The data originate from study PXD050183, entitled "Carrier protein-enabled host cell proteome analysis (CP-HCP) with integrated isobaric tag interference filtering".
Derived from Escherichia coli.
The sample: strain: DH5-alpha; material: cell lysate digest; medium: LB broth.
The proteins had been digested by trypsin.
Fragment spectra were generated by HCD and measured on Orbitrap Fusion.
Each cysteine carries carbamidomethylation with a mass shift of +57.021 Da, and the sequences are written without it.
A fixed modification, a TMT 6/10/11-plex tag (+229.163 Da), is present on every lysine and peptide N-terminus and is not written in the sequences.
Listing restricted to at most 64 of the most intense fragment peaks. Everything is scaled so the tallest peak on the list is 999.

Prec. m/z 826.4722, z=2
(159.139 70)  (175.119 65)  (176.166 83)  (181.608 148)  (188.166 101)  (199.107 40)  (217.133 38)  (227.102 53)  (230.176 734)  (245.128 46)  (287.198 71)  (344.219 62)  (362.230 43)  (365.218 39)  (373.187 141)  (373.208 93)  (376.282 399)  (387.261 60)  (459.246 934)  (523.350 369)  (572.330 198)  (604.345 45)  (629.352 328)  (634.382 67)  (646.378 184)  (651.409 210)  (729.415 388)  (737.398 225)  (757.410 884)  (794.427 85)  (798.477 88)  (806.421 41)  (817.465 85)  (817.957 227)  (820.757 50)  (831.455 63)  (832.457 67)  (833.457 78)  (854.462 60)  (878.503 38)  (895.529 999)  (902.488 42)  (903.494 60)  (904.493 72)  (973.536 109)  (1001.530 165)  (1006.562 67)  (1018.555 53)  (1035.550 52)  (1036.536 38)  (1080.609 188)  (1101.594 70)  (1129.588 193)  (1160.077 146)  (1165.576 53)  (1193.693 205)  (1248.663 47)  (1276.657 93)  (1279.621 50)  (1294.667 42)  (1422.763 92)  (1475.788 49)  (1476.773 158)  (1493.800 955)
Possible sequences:
1. GGDLGQPFQFK (0.99)
PTMs: only the fixed ones; Molecular formula: C71[13C]8H120N16[15N]2O20; Calculated monoisotopic mass: 1650.9135 Da; Mass error: +9.9 ppm; Share of listed intensity explained: 62%; Backbone bonds with an ion: 10 of 10; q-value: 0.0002; Protein: Nucleotide-binding protein YajQ (yajQ, P0A8E9); Protein positions: 149-159; Organism: Escherichia coli; Observed mass: 1650.930 Da
Marked peaks: 376.282 y1; 523.350 y2; 651.409 y3; 798.477 y4; 895.529 y5; 1080.609 y7; 1193.693 y8; 287.198 b1; 344.219 b2; 459.246 b3; 572.330 b4; 629.352 b5; 757.410 b6; 854.462 b7; 1001.530 b8; 1129.588 b9; 1276.657 b10; 634.382 y3-NH3; 878.503 y5-NH3; 1006.562 y6-NH3; 729.415 a6; 973.536 a8; 1101.594 a9; 1248.663 a10; 817.465 precursor-H2O++; 817.957 precursor-NH3++; 217.133 int. PF-CO; 245.128 int. PF; 373.187 int. QPF